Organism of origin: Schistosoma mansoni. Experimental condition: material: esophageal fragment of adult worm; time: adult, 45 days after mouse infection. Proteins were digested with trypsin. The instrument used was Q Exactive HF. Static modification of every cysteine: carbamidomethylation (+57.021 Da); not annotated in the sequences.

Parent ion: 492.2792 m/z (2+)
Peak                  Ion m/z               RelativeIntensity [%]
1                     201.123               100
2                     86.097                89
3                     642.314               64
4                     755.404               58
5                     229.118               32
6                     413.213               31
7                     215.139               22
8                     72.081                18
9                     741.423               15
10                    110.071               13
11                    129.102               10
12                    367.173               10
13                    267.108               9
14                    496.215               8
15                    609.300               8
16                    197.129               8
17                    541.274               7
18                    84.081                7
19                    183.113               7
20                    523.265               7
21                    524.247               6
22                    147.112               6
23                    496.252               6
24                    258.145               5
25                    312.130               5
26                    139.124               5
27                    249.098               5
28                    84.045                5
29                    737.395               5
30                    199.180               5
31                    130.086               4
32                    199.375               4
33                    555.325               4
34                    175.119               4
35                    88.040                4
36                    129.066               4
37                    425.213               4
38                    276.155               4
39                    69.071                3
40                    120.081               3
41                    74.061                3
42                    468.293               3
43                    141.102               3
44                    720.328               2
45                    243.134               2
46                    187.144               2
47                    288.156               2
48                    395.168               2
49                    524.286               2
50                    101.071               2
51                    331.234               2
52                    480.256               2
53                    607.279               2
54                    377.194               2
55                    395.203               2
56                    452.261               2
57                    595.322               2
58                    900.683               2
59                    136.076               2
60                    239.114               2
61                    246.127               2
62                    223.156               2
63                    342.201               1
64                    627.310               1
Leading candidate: EIVSSHLAK
P(correct): 99%
Chemical formula: C43H74N12O14; Calculated monoisotopic mass: 982.5447 Da; Error: -0.9 ppm; Share of listed intensity explained: 47%; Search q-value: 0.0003; Protein match: AP-2 complex subunit alpha (A0A3Q0KHN0); Neutral mass: 982.544 Da; Order not fixed by the main ion series: E1-I2, L7-A8
Peak assignments:
- 201.123: y2-NH3
- 86.097: imm. L/I
- 215.139: a2
- 72.081: imm. V
- 741.423: y7
- 110.071: imm. H
- 129.102: y1-H2O
- 84.081: imm. K-NH3
- 147.112: y1
- 312.130: int(SSH)
- 84.045: imm. E-H2O
- 130.086: y1-NH3
- 555.325: y5
- 425.213: int(SSHL)
- 468.293: y4
- 243.134: b2
- 331.234: y3
- 342.201: b3